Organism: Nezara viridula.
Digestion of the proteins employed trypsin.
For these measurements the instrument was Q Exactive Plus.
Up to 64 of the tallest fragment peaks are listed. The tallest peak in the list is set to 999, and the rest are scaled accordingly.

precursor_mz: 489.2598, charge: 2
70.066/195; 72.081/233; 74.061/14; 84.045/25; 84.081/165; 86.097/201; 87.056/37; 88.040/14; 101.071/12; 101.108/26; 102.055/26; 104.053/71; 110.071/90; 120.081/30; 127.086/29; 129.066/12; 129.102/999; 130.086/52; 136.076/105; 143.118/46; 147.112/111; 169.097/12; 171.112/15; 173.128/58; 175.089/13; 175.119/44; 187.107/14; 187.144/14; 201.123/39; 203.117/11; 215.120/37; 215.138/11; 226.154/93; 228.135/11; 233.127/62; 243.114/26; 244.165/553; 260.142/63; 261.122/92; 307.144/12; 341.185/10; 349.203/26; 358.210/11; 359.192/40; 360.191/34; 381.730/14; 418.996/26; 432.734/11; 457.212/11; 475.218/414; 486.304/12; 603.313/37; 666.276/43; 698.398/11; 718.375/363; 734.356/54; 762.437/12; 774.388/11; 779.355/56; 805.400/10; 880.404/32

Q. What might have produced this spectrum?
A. MKPYVDPK - 0.95

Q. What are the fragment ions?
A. imm. P = 70.07 | imm. V = 72.08 | imm. K-NH3 = 84.08 | imm. D = 88.04 | imm. K = 101.11 | imm. M = 104.05 | y1-H2O = 129.10 | y1-NH3 = 130.09 | imm. Y = 136.08 | y1 = 147.11 | y2-H2O = 226.15 | b2-NH3 = 243.11 | y2 = 244.17 | b2 = 260.14 | y3 = 359.19 | internal PYV = 360.19 | internal PYVD = 475.22 | y5-H2O = 603.31 | y6 = 718.38 | b6 = 734.36

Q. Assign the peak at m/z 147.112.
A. m/z 147.112 = y1; the last residue (K), charge 1+.